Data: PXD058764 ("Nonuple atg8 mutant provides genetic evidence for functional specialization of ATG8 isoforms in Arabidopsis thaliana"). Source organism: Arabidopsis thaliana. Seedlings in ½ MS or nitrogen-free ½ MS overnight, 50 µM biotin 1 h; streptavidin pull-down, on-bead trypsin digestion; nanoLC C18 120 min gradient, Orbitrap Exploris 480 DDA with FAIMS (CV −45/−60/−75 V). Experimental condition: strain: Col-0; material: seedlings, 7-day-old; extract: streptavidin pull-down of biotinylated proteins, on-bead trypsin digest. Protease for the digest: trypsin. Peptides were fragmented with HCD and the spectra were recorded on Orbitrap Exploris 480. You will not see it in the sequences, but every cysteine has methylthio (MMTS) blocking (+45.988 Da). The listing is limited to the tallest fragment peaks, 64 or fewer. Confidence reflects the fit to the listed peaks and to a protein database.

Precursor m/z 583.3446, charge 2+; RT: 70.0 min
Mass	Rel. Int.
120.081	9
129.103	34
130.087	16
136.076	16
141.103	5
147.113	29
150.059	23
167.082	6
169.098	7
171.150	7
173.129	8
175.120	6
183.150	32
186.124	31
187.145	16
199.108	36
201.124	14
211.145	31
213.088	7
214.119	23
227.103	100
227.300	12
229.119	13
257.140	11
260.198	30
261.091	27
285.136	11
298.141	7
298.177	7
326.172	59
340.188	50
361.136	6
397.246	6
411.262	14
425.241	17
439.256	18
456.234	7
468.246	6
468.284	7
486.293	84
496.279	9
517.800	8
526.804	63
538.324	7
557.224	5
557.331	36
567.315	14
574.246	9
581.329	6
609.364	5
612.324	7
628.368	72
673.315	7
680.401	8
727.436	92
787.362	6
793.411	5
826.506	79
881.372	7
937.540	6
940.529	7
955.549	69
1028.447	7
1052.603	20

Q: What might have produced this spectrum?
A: LPEVVAAPELK (prob. 0.99)

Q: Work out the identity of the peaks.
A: y1 (147.113), y2 (260.198), y4 (486.293), y5 (557.331), y6 (628.368), y7 (727.436), y8 (826.506), y9 (955.549), y10 (1052.603), y10++ (526.804), b2 (211.145), b3 (340.188), b4 (439.256), b5 (538.324), b6 (609.364), b7 (680.401), y1-H2O (129.103), y1-NH3 (130.087), y4-H2O (468.284), y9-H2O (937.540), y10-H2O++ (517.800), a2 (183.150), a4 (411.262), internal-AP-CO (141.103), internal-AP (169.098), internal-PE-CO (199.108), internal-EV-CO (201.124), internal-PE (227.103), internal-EV (229.119), internal-APE (298.141), internal-PEV (326.172), internal-PEVV (425.241), internal-PEVVA (496.279), internal-PEVVAA (567.315)

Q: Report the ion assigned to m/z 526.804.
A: The ion y10++ accounts for m/z 526.804: the last 10 residues (PEVVAAPELK), charge 2+.

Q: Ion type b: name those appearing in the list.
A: b2, b3, b4, b5, b6 and b7.

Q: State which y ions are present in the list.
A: y1, y2, y4, y5, y6, y7, y8, y9 and y10.

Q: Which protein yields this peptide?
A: Oil body-associated protein 2C (OBAP2C, Q9C7N3), residues 125 to 135 (shared; other genes: 1).